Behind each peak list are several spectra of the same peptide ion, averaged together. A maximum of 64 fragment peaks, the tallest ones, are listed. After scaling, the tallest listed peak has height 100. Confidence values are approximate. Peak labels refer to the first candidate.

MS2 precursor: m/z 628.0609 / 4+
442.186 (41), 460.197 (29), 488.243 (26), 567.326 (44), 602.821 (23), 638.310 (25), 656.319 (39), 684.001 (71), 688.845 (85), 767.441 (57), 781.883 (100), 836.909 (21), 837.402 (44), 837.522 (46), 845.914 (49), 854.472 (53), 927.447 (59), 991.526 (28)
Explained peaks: 442.186 (b5-H2O), 460.197 (b5), 488.243 (internal PVYQ), 567.326 (y5), 602.821 (y11²⁺), 638.310 (b7-H2O), 656.319 (b7), 684.001 (y18³⁺), 688.845 (y13²⁺), 767.441 (y7), 781.883 (y14²⁺), 836.909 (y15-H2O²⁺), 837.402 (y15-NH3²⁺), 845.914 (y15²⁺), 854.472 (y8), 927.447 (y16²⁺), 991.526 (y9)
ID: DSVGTPVYQWGDVNHSSIGVVHR
P(correct): 90%
Modified residues: none
Formula: C110H165N33O35
Calculated monoisotopic mass: 2508.2146 Da
Cleavages seen: 10 of 22
Residues the ladder does not order: D1-T5, P6-V7, G11-D12, V13-N14, S17-I18, G19-R23

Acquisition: Sample: Zea mays. Tandem mass spectra were obtained by CID.